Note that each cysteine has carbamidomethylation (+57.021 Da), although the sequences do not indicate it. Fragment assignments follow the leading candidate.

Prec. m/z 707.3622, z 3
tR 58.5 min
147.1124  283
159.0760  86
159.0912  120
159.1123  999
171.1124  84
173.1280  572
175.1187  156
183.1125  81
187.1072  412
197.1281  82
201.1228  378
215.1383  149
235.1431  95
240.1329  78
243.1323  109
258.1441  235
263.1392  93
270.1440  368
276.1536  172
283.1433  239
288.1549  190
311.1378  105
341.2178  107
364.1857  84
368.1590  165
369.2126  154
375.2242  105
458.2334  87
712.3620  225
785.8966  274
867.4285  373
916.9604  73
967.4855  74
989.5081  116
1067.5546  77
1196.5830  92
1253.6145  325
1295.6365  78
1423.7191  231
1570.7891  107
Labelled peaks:
147.1124,y1
159.1123,a2
171.1124,int. GI
173.1280,int. VT-CO
183.1125,int. VT-H2O
187.1072,b2
201.1228,int. VT
235.1431,int. VY-CO
258.1441,y2-H2O
263.1392,int. VY
270.1440,b3-H2O
276.1536,y2
283.1433,int. YF-CO
288.1549,b3
311.1378,int. YF
364.1857,int. TVY
368.1590,int. YFG
369.2126,b4-H2O
375.2242,y3
712.3620,y12^2
785.8966,y13^2
867.4285,y14^2
916.9604,y15^2
967.4855,y16^2
1067.5546,y8
1196.5830,y9
1253.6145,y10
1423.7191,y12
1570.7891,y13
Best hit: SVTVYFGIGEERPFYVEK
How sure: 99%
Chemical formula: C100H146N22O29
Calculated mass: 2119.0626 Da
Precursor mass error: +1.0 ppm
Backbone bonds with an ion: 11 of 17
Protein match: PRA1 family protein (PHATRDRAFT_46321, B7G0T9)
Position in protein: 69-86
Precursor neutral mass: 2119.065 Da
Order not fixed by the main ion series: S1-V2, G7-I8, E11-Y15

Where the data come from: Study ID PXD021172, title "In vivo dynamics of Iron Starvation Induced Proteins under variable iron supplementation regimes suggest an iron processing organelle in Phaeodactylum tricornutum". The analysed material came from Phaeodactylum tricornutum. The sample: material: cells. The sample was digested using trypsin. MS used: Q Exactive Plus.